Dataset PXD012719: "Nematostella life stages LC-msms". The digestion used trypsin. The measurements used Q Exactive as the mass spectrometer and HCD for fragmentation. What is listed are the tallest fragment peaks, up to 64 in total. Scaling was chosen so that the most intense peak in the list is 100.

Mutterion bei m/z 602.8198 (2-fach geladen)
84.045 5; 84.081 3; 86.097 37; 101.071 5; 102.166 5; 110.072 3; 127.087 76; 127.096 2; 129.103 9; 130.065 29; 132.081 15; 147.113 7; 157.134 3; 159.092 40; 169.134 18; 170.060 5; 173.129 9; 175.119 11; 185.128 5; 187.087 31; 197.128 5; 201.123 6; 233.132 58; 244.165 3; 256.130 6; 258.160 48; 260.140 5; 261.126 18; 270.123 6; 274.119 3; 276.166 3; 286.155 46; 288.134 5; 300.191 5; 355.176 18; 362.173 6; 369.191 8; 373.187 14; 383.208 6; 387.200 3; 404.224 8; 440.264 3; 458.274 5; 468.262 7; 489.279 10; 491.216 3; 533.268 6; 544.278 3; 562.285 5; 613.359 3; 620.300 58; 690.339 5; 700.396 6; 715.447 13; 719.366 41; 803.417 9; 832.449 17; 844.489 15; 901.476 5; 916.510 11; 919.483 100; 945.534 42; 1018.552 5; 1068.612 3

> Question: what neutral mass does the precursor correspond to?
Neutral mass: 1203.625 Da; formula: (m/z − 1.00728) × 2.

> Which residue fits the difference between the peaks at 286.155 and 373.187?
That is a gap of 87.032, so it matches serine (S) (residue mass 87.032).

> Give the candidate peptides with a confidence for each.
VWSLVSEQTR - probable, 95%; WVSLVSEQTR - unlikely, 5%
The peaks leave doubt about the order of one residue pair.

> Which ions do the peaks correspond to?
84.045: imm. E-H2O
86.097: imm. L/I
101.071: imm. Q
159.092: imm. W
173.129: int SL-CO
175.119: y1
201.123: int SL
258.160: a2
274.119: int WS
276.166: y2
286.155: b2
300.191: int SLV
355.176: b3-H2O
373.187: b3
387.200: y3-NH3
404.224: y3
468.262: b4-H2O
533.268: y4
544.278: y9-H2O++
620.300: y5
719.366: y6
832.449: y7
901.476: y8-H2O
919.483: y8
Likely co-fragmented peptide: M(ox)ITEIITNVR/2 at m/z 603.33, with b2 261.126, b3 362.173, y4 489.279, b4 491.216, y6 715.447, y7 844.489, y8 945.534